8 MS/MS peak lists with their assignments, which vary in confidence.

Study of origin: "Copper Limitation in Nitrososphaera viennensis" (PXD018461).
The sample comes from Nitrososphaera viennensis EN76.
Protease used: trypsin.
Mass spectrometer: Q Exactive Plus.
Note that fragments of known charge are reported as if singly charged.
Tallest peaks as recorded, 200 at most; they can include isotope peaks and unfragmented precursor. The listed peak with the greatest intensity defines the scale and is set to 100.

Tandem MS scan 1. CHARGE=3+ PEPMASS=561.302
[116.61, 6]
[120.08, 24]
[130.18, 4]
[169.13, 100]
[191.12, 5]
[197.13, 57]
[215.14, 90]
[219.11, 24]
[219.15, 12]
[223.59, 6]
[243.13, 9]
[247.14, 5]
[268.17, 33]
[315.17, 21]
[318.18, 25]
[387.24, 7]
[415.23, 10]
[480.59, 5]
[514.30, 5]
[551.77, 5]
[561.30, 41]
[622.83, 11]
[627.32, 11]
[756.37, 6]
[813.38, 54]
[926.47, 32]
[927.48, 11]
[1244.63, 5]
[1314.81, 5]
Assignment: EIPVAFVLGEHDISR
Match confidence: high
Alternative assignments: none
Species: Nitrososphaera viennensis
Fragment ions:
mz,ion
215.14,a2
813.38,y7
561.30,precursor+++
268.17,int(PVA)
926.47,y8
318.18,int(VAF)
120.08,immonium F
627.32,y5
415.23,int(PVAF)
243.13,b2
756.37,y6
514.30,int(PVAFV)
480.59,y13+++

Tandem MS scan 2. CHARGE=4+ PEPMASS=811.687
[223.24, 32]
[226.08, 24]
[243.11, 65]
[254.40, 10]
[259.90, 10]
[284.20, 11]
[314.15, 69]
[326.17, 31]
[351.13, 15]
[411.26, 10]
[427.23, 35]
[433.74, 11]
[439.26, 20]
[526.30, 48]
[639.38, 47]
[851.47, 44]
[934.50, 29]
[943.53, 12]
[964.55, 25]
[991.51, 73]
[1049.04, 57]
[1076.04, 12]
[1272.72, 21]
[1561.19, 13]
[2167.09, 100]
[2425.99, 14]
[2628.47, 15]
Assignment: NQALVIPDILANGGGVTVSYFEWLQNLRR
Match confidence: high
Alternative assignments: none
Species: Nitrososphaera viennensis
Fragment ions:
mz,ion
2167.09,y19
991.51,y17++
314.15,b3
243.11,b2
526.30,b5
639.38,b6
851.47,b8
427.23,b4
326.17,int(IPD)
934.50,y15++
964.55,b9
226.08,b2-NH3
439.26,int(IPDI)
284.20,int(ALV)

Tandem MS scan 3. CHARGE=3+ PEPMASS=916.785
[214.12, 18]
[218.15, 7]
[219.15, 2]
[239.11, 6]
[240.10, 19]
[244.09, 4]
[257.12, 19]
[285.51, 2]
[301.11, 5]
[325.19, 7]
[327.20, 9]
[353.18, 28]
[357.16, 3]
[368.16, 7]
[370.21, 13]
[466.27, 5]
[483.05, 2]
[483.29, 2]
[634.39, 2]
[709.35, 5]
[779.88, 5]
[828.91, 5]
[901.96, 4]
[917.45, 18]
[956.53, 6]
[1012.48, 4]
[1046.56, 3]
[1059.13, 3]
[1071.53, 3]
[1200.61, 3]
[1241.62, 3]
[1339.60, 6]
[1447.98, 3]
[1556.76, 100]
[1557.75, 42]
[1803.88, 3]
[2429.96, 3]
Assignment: QQLLNEGYFVPMQEDHGQVFGLAK
Match confidence: high
Alternative assignments: none
Species: Nitrososphaera viennensis
Fragment ions:
mz,ion
1556.76,y14
1557.75,y14 isotope
353.18,b3-NH3
257.12,b2
240.10,b2-NH3
370.21,b3
218.15,y2
368.16,int(GYF)
239.11,b2-H2O
956.53,y9
709.35,b6-NH3
466.27,b4-NH3
301.11,int(NEG)
244.09,int(NE)
901.96,y16++
1200.61,y11
357.16,int(PMQ)
634.39,y6
483.29,b4

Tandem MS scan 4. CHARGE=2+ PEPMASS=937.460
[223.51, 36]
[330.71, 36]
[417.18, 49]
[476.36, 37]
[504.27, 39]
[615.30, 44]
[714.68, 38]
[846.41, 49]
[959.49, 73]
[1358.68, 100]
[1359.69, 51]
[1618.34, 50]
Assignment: IGMDVGENVIVQYGHDK
Match confidence: high
Alternative assignments: none
Species: Nitrososphaera viennensis
Fragment ions:
mz,ion
1358.68,y12
959.49,y8
417.18,b4
846.41,y7

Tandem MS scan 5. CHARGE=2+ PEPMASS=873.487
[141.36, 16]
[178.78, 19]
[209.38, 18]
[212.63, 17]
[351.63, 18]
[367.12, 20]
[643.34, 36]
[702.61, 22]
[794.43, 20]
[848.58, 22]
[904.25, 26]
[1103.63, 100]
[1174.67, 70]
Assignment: GSIADKAPIVPVSAQHR
Match confidence: low
Alternative assignments: none
Fragment ions:
mz,ion
1103.63,y10
1174.67,y11
643.34,b7
794.43,y7

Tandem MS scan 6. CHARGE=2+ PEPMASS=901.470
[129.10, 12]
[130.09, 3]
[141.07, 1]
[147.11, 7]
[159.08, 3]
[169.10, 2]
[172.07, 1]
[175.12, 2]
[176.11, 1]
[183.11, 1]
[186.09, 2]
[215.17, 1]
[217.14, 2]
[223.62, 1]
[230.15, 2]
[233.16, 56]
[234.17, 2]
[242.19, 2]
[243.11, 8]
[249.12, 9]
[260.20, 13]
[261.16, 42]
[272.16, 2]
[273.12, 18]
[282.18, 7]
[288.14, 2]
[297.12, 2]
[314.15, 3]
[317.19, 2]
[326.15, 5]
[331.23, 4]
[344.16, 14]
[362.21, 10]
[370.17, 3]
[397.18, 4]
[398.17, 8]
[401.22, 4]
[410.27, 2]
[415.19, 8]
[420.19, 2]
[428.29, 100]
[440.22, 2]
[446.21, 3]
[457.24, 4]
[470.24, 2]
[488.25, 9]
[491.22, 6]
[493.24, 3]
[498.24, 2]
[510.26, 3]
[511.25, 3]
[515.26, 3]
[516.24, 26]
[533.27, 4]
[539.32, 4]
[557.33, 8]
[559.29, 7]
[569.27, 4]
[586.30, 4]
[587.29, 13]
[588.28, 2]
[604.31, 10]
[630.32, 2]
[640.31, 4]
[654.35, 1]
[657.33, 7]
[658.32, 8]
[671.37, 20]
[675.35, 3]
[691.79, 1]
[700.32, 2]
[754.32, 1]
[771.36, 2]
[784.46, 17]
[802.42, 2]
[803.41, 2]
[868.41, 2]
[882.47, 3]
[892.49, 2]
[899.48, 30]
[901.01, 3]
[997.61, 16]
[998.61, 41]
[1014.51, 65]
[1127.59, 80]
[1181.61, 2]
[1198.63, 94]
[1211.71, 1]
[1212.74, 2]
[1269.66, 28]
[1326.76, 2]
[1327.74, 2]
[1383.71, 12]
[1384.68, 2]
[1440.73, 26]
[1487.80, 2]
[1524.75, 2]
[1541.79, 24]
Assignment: LFTGNAALDDLNEPALK
Match confidence: very high
Alternative assignments: none
Species: Nitrososphaera viennensis
Fragment ions:
mz,ion
428.29,y4
1198.63,y11
1127.59,y10
1014.51,y9
233.16,a2
261.16,b2
899.48,y8
1269.66,y12
1440.73,y14
516.24,b5-NH3
1541.79,y15
671.37,y6
273.12,int(TGN)
784.46,y7
344.16,int(TGNA)
260.20,y2
587.29,b6-NH3
129.10,y1-H2O
1383.71,y13
362.21,b3
604.31,b6
249.12,int(FT)
658.32,b7-NH3
557.33,y5
243.11,int(GNA)
147.11,y1
657.33,b7-H2O
282.18,int(PAL)
539.32,y5-H2O
331.23,y3
401.22,b4-H2O
533.27,b5
586.30,b6-H2O
515.26,b5-H2O
675.35,b7
159.08,int(TG)
130.09,y1-NH3
314.15,int(GNAA)
186.09,int(NA)
410.27,y4-H2O
1181.61,y11-NH3
420.19,int(FTGN)
234.17,a2 isotope
169.10,int(PA)
242.19,y2-H2O
654.35,y6-NH3
141.07,int(TG-H2O)
172.07,int(GN)

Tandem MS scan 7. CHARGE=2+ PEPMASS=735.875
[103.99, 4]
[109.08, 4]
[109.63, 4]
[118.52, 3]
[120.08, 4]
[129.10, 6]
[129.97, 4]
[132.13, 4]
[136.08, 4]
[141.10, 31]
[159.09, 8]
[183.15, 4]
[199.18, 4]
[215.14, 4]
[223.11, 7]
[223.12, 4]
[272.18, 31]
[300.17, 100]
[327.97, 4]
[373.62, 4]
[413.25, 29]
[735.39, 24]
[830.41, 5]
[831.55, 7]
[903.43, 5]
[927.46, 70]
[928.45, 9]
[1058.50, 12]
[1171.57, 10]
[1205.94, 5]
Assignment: IWIMPPTWSPDK
Match confidence: high
Alternative assignments: none
Species: Nitrososphaera viennensis
Fragment ions:
mz,ion
300.17,b2
927.46,y8
272.18,a2
413.25,b3
1058.50,y9
1171.57,y10
159.09,immonium W
129.10,y1-H2O
830.41,y7

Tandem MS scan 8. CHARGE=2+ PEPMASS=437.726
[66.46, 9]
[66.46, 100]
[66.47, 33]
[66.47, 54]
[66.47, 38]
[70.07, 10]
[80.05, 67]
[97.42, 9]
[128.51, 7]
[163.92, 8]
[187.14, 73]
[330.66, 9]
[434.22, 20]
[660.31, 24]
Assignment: TIPEMQR
Match confidence: high
Alternative assignments: none
Species: Nitrososphaera viennensis
Fragment ions:
mz,ion
187.14,a2
660.31,y5
434.22,y3
70.07,immonium P
330.66,y5++